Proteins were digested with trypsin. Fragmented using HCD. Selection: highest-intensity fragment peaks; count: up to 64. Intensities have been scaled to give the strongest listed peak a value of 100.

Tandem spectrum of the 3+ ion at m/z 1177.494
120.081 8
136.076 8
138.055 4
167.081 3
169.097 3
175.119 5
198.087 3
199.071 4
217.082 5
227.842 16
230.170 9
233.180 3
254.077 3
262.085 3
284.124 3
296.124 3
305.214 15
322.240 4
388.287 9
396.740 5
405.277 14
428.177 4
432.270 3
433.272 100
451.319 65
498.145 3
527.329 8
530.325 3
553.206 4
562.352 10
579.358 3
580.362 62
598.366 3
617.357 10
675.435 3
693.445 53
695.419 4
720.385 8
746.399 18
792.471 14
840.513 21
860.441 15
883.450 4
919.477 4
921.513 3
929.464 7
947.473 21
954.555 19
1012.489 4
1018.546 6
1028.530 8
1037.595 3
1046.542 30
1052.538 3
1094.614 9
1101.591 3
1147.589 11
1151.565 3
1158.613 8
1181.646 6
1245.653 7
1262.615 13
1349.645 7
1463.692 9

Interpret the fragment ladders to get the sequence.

The precursor at m/z 1177.494, charge 3+, has a neutral mass of 3529.460 Da.

The y series goes from the C-terminus, and its starting value is water plus a proton (19.018):
y1 451.319: +432.301 = K(+304.21)
y2 580.362: +129.043 = E
y3 693.445: +113.083 = L/I
y4 840.513: +147.068 = F
y5 954.555: +114.042 = N
y6 1101.591: +147.036 = M(+15.99)
y7 1158.613: +57.022 = G
y8 1245.653: +87.040 = S
Taking the last y ion from MH+ leaves 2284.81 = a stretch that the mass alone does not identify

b ladder, starting at 1.007 for a proton, read from the N-terminus:
b1 433.272: +432.265 = Q with the terminal +304.21
b2 530.325: +97.053 = P
b3 617.357: +87.032 = S
b4 746.399: +129.042 = E
b5 860.441: +114.042 = N
b6 947.473: +87.032 = S
b7 1046.542: +99.069 = V
b8 1147.589: +101.047 = T
b9 1262.615: +115.026 = D
b10 1349.645: +87.030 = S
b11 1463.692: +114.047 = N

Given the precursor mass, the b ion at 1463.692 and the y ion at 1245.653 break bonds that are 822.13 apart: a stretch that the mass alone does not identify

Putting the steps together: (tmtpro)-QPSENSVTDSN(822.13 Da)SGM(ox)NFLEK(tmtpro). This is not a full sequence. Leu and Ile weigh the same, so both are written L.

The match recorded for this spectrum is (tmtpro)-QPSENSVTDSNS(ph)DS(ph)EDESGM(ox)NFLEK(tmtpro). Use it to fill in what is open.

822.13 = S(ph)DS(ph)EDE (calculated 822.136)
Total: 3529.461 Da calculated, 3529.460 Da from the precursor.

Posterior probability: 0.85
Next best: (tmtpro)-QPSENSVTDSNSDS(ph)EDES(ph)GM(ox)NFLEK(tmtpro), probability 0.05
Peak labels, taking the likeliest candidate:
Imm-F	120.081
internal SE-H2O	199.071
internal SE	217.082
internal M(ox)N	262.085
intact tag	305.214
a1	405.277
internal PSEN	428.177
b1	433.272
y1	451.319
b2	530.325
y2-H2O	562.352
y2	580.362
b3	617.357
y3-H2O	675.435
y3	693.445
b4	746.399
y4	840.513
b5	860.441
a6	919.477
b6-H2O	929.464
b6	947.473
y5	954.555
a7	1018.546
b7-H2O	1028.530
y6-CH4SO	1037.595
b7	1046.542
y7-CH4SO	1094.614
y6	1101.591
b8	1147.589
y7	1158.613
y8-CH4SO	1181.646
y8	1245.653
b9	1262.615
b10	1349.645
b11	1463.692